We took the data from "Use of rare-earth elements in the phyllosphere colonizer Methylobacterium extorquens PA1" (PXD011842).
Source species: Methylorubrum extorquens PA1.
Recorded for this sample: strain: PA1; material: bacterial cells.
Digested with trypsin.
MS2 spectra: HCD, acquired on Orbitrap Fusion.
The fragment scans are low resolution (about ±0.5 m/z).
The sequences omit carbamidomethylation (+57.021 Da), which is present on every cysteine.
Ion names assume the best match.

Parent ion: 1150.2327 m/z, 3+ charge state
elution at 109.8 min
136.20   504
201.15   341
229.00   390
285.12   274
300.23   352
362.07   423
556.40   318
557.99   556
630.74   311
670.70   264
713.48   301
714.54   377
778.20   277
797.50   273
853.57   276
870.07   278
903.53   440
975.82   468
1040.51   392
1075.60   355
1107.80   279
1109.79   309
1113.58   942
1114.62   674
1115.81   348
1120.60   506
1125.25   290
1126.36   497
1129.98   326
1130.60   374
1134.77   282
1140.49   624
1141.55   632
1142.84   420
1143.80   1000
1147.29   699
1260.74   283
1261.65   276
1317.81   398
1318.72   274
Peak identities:
- 903.53: y8
- 1113.58: y10
- 1260.74: y11
- 1317.81: y12
- 229.00: b2
- 300.23: b3
- 556.40: b6
- 853.57: b9-NH3
- 201.15: a2
- 136.20: Y immonium
- 1114.62: y10 M+1
- 1318.72: y12 M+1
Shortlist:
#1 DLAAGQNLSGETAFTLYDTYGFPLDLTQDALK, probable
PTMs: none | Theoretical neutral mass: 3447.6722 Da | Precursor mass error: +1.2 ppm | Measured neutral mass: 3447.676 Da | Order not shown by the fragments: D1-L2, A4-Q6, N7-Y20, P23-L24, D25-K32